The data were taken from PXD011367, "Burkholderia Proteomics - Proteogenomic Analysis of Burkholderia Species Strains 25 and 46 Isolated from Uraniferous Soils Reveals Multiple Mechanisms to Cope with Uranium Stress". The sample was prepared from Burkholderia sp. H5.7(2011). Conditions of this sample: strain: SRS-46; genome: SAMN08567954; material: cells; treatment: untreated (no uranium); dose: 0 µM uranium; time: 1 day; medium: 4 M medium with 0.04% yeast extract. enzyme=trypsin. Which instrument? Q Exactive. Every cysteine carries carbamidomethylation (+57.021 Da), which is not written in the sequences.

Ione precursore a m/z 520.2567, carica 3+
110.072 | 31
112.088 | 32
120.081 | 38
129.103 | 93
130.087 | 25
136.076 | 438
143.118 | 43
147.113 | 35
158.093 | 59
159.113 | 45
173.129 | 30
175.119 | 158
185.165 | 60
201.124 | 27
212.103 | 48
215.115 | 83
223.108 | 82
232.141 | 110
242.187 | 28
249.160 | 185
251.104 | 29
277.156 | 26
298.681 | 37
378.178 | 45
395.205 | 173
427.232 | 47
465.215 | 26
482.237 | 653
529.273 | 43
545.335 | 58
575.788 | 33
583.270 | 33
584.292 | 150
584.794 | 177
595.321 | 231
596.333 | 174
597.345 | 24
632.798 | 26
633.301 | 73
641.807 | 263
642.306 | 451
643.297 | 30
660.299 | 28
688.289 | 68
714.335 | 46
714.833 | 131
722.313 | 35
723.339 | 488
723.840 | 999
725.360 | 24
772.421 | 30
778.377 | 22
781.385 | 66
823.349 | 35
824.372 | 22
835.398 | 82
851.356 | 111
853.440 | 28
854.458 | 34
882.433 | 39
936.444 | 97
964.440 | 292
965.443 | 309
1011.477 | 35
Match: not identified
Neutral mass: 1557.748 Da